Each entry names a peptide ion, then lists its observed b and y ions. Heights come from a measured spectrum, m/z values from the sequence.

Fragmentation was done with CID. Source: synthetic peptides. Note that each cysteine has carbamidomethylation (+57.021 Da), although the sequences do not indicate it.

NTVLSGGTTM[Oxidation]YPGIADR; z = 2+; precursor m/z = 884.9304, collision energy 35
290.146 (3) (y2)
315.166 (7) (b3)
361.183 (18) (y3)
428.250 (7) (b4)
474.267 (2) (y4)
515.282 (7) (b5)
531.289 (4) (y5)
572.304 (2) (b6)
599.282 (2) (y11^2+)
628.341 (100) (y6)
629.325 (23) (b7)
671.309 (5) (y13^2+)
727.851 (20) (y14^2+)
730.373 (5) (b8)
777.385 (14) (y15^2+)
791.405 (52) (y7)
827.909 (5) (y16^2+)
831.421 (5) (b9)
938.440 (17) (y8)
978.456 (13) (b10)
1039.488 (20) (y9)
1140.535 (10) (y10)
1141.519 (34) (b11)
1197.557 (17) (y11)
1238.572 (3) (b12)
1254.578 (32) (y12)
1295.594 (1) (b13)
1341.610 (42) (y13)
1408.678 (17) (b14)
1454.694 (17) (y14)
1479.715 (6) (b15)
1553.763 (2) (y15)
1594.742 (2) (b16)

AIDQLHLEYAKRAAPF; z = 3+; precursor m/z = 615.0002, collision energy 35
263.139 (3) (y2)
428.214 (2) (b4)
462.259 (5) (y8^2+)
526.780 (28) (y9^2+)
541.298 (5) (b5)
542.277 (2) (b9^2+)
561.314 (2) (y5)
577.796 (2) (b10^2+)
583.322 (8) (y10^2+)
651.851 (7) (y11^2+)
678.357 (1) (b6)
689.409 (2) (y6)
708.393 (11) (y12^2+)
719.894 (1) (b12^2+)
760.446 (2) (y7)
772.423 (10) (y13^2+)
790.931 (9) (b14^2+)
791.441 (8) (b7)
829.936 (100) (y14^2+)
839.457 (8) (b15^2+)
886.478 (1) (y15^2+)
920.484 (2) (b8)

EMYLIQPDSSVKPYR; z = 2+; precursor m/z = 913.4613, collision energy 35
424.154 (9) (b3)
435.235 (15) (y3)
524.775 (3) (y9^2+)
537.238 (11) (b4)
563.330 (7) (y4)
645.346 (5) (y11^2+)
650.322 (11) (b5)
662.398 (2) (y5)
701.888 (11) (y12^2+)
749.430 (4) (y6)
778.380 (8) (b6)
783.420 (14) (y13^2+)
836.462 (22) (y7)
848.940 (3) (y14^2+)
875.433 (1) (b7)
951.489 (3) (y8)
990.460 (1) (b8)
1048.542 (100) (y9)
1176.601 (40) (y10)
1263.593 (2) (b11)
1289.685 (16) (y11)
1391.688 (1) (b12)
1402.769 (3) (y12)
1651.804 (4) (b14)

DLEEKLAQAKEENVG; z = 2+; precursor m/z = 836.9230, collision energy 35
358.161 (4) (b3)
473.235 (1) (y9^2+)
487.203 (9) (b4)
547.236 (2) (y5)
563.809 (2) (b10^2+)
593.825 (5) (y11^2+)
615.298 (7) (b5)
628.330 (3) (b11^2+)
658.346 (11) (y12^2+)
675.331 (17) (y6)
692.851 (17) (b12^2+)
722.868 (12) (y13^2+)
728.383 (29) (b6)
746.368 (22) (y7)
749.873 (28) (b13^2+)
779.410 (27) (y14^2+)
799.420 (100) (b7)
874.427 (9) (y8)
927.478 (24) (b8)
945.464 (27) (y9)
998.515 (27) (b9)
1058.548 (18) (y10)
1126.610 (13) (b10)
1186.643 (6) (y11)
1255.653 (6) (b11)
1315.685 (2) (y12)
1384.695 (8) (b12)

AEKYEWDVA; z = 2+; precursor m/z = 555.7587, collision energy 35
189.123 (3) (y2)
201.087 (4) (b2)
304.150 (3) (y3)
329.182 (9) (b3)
461.701 (8) (b7^2+)
490.230 (9) (y4)
492.245 (2) (b4)
511.235 (100) (b8^2+)
520.240 (1) (y8^2+)
619.272 (2) (y5)
621.288 (13) (b5)
782.336 (5) (y6)
807.367 (18) (b6)
910.430 (9) (y7)
922.394 (23) (b7)
1021.463 (4) (b8)

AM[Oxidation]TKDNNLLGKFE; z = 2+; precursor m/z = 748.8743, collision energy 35
295.129 (24) (y2)
320.127 (5) (b3)
396.171 (2) (b7^2+)
423.224 (20) (y3)
452.713 (5) (b8^2+)
480.245 (63) (y4)
537.766 (2) (b10^2+)
563.249 (20) (b5)
589.314 (10) (y10^2+)
593.329 (37) (y5)
601.814 (34) (b11^2+)
639.838 (44) (y11^2+)
675.348 (100) (b12^2+)
677.292 (17) (b6)
706.413 (20) (y6)
713.356 (17) (y12^2+)
791.335 (12) (b7)
820.456 (20) (y7)
904.419 (27) (b8)
934.499 (34) (y8)
1017.503 (76) (b9)
1049.526 (29) (y9)
1074.525 (37) (b10)
1177.621 (10) (y10)
1202.620 (22) (b11)
1278.669 (20) (y11)

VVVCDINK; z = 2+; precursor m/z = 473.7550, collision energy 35
199.144 (25) (b2)
245.137 (2) (y4^2+)
261.156 (2) (y2)
298.213 (5) (b3)
374.687 (21) (y6^2+)
424.221 (1) (y7^2+)
458.243 (3) (b4)
489.267 (16) (y4)
573.270 (1) (b5)
649.297 (18) (y5)
686.354 (3) (b6)
748.366 (100) (y6)
800.397 (3) (b7)
847.434 (2) (y7)

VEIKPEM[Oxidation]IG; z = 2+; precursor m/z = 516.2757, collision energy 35
189.123 (9) (y2)
229.118 (42) (b2)
284.179 (2) (b5^2+)
336.159 (3) (y3)
342.202 (20) (b3)
402.220 (9) (y7^2+)
422.218 (53) (b7^2+)
465.201 (43) (y4)
466.742 (6) (y8^2+)
470.297 (15) (b4)
478.760 (71) (b8^2+)
562.254 (22) (y5)
567.350 (2) (b5)
690.349 (30) (y6)
696.393 (8) (b6)
803.433 (100) (y7)
843.428 (60) (b7)
932.476 (6) (y8)